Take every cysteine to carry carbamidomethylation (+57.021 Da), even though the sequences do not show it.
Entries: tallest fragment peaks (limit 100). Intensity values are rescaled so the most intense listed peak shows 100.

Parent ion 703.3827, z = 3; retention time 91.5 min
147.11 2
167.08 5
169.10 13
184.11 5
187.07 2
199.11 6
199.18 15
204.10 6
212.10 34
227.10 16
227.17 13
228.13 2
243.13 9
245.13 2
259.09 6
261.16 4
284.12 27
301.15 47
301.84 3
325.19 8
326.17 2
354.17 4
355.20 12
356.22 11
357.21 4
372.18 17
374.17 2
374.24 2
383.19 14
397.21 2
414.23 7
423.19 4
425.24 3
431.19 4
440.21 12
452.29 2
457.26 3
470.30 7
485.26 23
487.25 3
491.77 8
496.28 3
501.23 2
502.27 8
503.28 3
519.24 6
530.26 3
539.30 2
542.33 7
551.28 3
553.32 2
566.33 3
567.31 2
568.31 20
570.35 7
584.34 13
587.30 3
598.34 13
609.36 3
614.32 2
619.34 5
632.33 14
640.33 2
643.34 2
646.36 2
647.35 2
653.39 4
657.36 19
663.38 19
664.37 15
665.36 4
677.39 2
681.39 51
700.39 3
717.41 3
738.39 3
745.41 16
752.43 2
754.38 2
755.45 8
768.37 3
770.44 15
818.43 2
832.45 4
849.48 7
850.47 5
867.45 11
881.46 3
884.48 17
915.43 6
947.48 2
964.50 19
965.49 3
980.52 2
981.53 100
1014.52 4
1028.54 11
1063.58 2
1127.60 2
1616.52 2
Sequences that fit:
1. LLEEIFPEGVPNLDKLPAN - 99%
Mods: none; Formula: C97H154N22O30; Precursor error: +2.9 ppm; Intensity explained: 75%; Backbone bonds with an ion: 14 of 18; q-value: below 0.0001; Source protein: Transcription initiation factor IIB (SMACR_00825, A0A8S8ZXG2); Protein positions: 330-348; Species: Sordaria macrospora; Neutral mass: 2107.126 Da
Assignments:
* 204.10 = y2
* 301.15 = y3
* 414.23 = y4
* 542.33 = y5
* 657.36 = y6
* 770.44 = y7
* 884.48 = y8
* 981.53 = y9
* 227.17 = b2
* 356.22 = b3
* 485.26 = b4
* 598.34 = b5
* 745.41 = b6
* 1028.54 = b9
* 1127.60 = b10
* 187.07 = y2-NH3
* 284.12 = y3-NH3
* 397.21 = y4-NH3
* 640.33 = y6-NH3
* 752.43 = y7-H2O
* 867.45 = y8-NH3
* 964.50 = y9-NH3
* 1063.58 = y10-NH3
* 199.18 = a2
* 457.26 = a4
* 570.35 = a5
* 717.41 = a6
* 169.10 = int. PA
* 184.11 = int. PN-CO
* 199.11 = int. PE-CO
* 212.10 = int. PN
* 227.10 = int. PE
* 228.13 = int. NL
* 243.13 = int. LE
* 245.13 = int. FP
* 259.09 = int. EE
* 261.16 = int. IF
* 325.19 = int. PNL
* 354.17 = int. LEE-H2O
* 357.21 = int. LDK
* 372.18 = int. LEE
* 374.17 = int. FPE
* 383.19 = int. PEGV
* 431.19 = int. FPEG
* 440.21 = int. PNLD
* 470.30 = int. LDKL
* 487.25 = int. EIFP
* 519.24 = int. EEIF
* 568.31 = int. PNLDK
* 681.39 = int. PNLDKL

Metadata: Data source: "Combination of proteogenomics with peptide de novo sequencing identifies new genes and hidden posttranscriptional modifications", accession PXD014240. This one is from Sordaria macrospora. The digestion used trypsin.